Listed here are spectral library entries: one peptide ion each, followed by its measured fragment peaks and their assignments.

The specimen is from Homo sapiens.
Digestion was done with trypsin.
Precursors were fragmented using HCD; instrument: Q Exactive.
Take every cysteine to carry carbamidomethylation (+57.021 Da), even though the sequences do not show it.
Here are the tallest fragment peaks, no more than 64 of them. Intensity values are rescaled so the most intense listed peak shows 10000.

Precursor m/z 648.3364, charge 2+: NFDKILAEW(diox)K
  102.055 481 E immonium
  110.071 1232
  120.081 4678 F immonium
  129.102 7808 y(1)-H2O
  130.065 1292
  130.086 1461 y(1)-NH3
  136.075 1240
  146.060 485
  147.112 2859 y(1)
  157.133 535 LA-CO internal
  174.055 1759
  175.086 909
  175.119 776
  185.128 869 LA internal
  201.123 732
  202.049 680
  217.097 1572
  226.118 1979
  229.117 539
  234.124 8760 a(2)
  244.129 2866 DK internal
  245.092 1449 b(2)-NH3
  262.118 4341 b(2)
  272.172 786
  303.879 602
  318.108 479
  343.091 602
  348.155 3748 y(2)-NH3
  357.213 511 DKI internal
  360.118 834 b(3)-NH3
  365.182 4534 y(2)
  369.224 473
  377.145 2094 b(3)
  391.197 517 FDK internal
  401.182 1124
  419.154 728 AEW(diox) internal
  460.265 1202 y(7)²⁺
  476.213 1819 y(3)-H2O
  486.270 514
  488.212 1218 b(4)-NH3
  494.224 2664 y(3)
  505.238 684 b(4)
  514.264 753
  517.779 1153 y(8)²⁺
  532.239 612 LAEW(diox) internal
  541.334 475
  547.250 587 y(4)-H2O
  565.261 7251 y(4)
  591.312 1757 y(9)²⁺
  596.305 1504
  600.312 1420 b(5)-H2O
  601.297 1102 b(5)-NH3
  618.323 2473 b(5)
  639.822 1812 p-NH3²⁺
  660.334 686 y(5)-H2O
  670.374 467
  678.344 10000 y(5)
  731.405 879 b(6)
  790.428 497
  791.428 6504 y(6)
  802.443 586 b(7)
  919.523 3401 y(7)
  931.488 690 b(8)
  1034.550 5889 y(8)
Posterior probability: 90%

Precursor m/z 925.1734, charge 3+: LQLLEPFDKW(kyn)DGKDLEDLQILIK
  101.071 456 Q immonium
  110.071 337
  120.081 552 F immonium
  129.102 1565 y(1)-H2O
  130.086 561 y(1)-NH3
  131.118 2683
  136.076 374
  147.113 1221 y(1)
  197.128 377
  199.180 1123 LL-CO internal
  208.097 461
  214.155 858 a(2)
  215.139 329 LE-CO internal
  217.133 331
  225.123 1749 b(2)-NH3
  227.175 1376 LL internal
  242.150 10000 b(2)
  243.134 739 LE internal
  260.197 1024 y(2)
  338.207 630 b(3)-NH3
  355.234 4954 b(3)
  356.217 669 LLE internal
  360.155 851 PFD internal
  371.192 405
  373.281 1349 y(3)
  440.322 401 a(4)
  468.317 820 b(4)
  484.276 933 QLLE internal
  486.364 773 y(4)
  488.250 879 PFDK internal
  597.357 567 b(5)
  614.423 359 y(5)
  678.323 410 PFDKW(kyn) internal
  726.387 392
  727.506 1102 y(6)
  793.350 948 PFDKW(kyn)D internal
  842.534 747 y(7)
  846.393 891
  881.805 364
  902.940 1246
  909.504 909 y(15)²⁺
  950.970 345
  959.480 1053
  967.015 463 y(16)²⁺
  971.576 854 y(8)
  978.467 759
  1016.018 602
  1024.004 707 b(17)²⁺
  1080.070 451 y(18)-H2O²⁺
  1080.559 861
  1084.661 794 y(9)
  1089.076 4871 y(18)²⁺
  1137.590 349
  1144.591 1271
  1153.598 953 y(19)²⁺
  1199.687 1287 y(10)
  1206.578 342
  1210.141 1407 y(20)²⁺
  1266.682 1534 y(21)²⁺
  1384.807 969 y(12)
  1450.641 348
  1499.831 560 y(13)
  1689.903 450 y(14)
  1692.791 352
Posterior probability: 90%

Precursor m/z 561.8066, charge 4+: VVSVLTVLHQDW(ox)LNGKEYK
  110.071 1006 H immonium
  114.091 516
  129.102 1209 y(1)-H2O
  130.086 361 y(1)-NH3
  147.113 746 y(1)
  159.113 9634 VS-CO internal
  171.149 10000 a(2)
  173.129 500 TV-CO internal
  175.086 280
  185.165 731
  186.124 341 GK internal
  187.108 3687 VS internal
  187.144 443 LT-CO internal
  197.128 457 LT-H2O internal
  199.144 2800 b(2)
  201.123 364 TV internal
  215.139 626 LT internal
  251.150 788 LH internal
  266.124 446 HQ internal
  268.165 843 b(3)-H2O
  270.160 372
  286.176 482 b(3)
  296.196 1016 VLT-H2O internal
  300.191 326 SVL internal
  310.176 2122 y(2)
  314.207 458 VLT internal
  381.150 547 HQD internal
  383.228 310
  421.208 585 y(3)-H2O
  439.218 582 y(3)
  451.265 325 TVLH internal
  482.295 335
  494.235 414 LHQD internal
  509.260 303
  518.266 1936 y(8)-H2O²⁺
  564.350 482
  567.312 278 y(4)
  624.333 835 y(5)
  694.351 573
  708.340 358 y(11)-H2O²⁺
  708.834 513 y(11)-NH3²⁺
  717.342 1946 y(11)²⁺
  721.349 320 y(6)-NH3
  738.377 1473 y(6)
  765.378 317 y(12)-NH3²⁺
  773.884 1035 y(12)²⁺
  807.434 754
  823.417 714 y(13)²⁺
  851.461 652 y(7)
  864.939 409 y(14)-H2O²⁺
  865.433 592 y(14)-NH3²⁺
  873.941 1670 y(14)²⁺
  896.424 363
  921.476 533 y(15)-H2O²⁺
  921.976 665 y(15)-NH3²⁺
  930.485 1970 y(15)²⁺
  993.535 776
  1009.508 410
  1035.524 814 y(8)-H2O
  1053.533 452 y(8)
  1168.561 1038 y(9)
  1279.596 585 y(10)-NH3
  1296.620 1008 y(10)
  1433.676 760 y(11)
Posterior probability: 90%